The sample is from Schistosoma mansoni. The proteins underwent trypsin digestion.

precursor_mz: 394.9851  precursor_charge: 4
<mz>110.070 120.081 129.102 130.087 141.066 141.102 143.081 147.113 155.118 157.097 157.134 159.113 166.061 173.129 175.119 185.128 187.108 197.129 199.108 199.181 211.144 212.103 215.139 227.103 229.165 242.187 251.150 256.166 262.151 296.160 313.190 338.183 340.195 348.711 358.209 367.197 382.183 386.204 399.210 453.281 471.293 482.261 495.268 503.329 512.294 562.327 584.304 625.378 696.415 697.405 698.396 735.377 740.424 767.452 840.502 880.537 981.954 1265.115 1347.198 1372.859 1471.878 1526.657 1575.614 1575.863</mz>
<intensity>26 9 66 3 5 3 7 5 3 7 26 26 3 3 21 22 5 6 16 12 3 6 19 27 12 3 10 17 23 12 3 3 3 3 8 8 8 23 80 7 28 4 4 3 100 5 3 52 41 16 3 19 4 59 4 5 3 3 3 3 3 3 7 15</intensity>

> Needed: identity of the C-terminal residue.
That is arginine (R).

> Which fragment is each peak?
175.119 → y1
262.151 → y2
399.210 → y3
512.294 → y4
625.378 → y5
313.190 → y5++
696.415 → y6
348.711 → y6++
767.452 → y7
880.537 → y8
242.187 → b2
471.293 → b5
382.183 → y3-NH3
495.268 → y4-NH3
141.102 → b3-H2O++
453.281 → b5-H2O
340.195 → b7-H2O++
143.081 → AA internal
157.134 → IA-CO internal
185.128 → IA internal
199.108 → PE-CO internal
227.103 → PE internal
251.150 → IH internal
256.166 → IAA internal
338.183 → IHS internal
358.209 → KGTA internal
482.261 → PEIAA internal
110.070 → Imm-H

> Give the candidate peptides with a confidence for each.
LKGTAPEIAAIIHSR
Confidence in the match: firm, 99%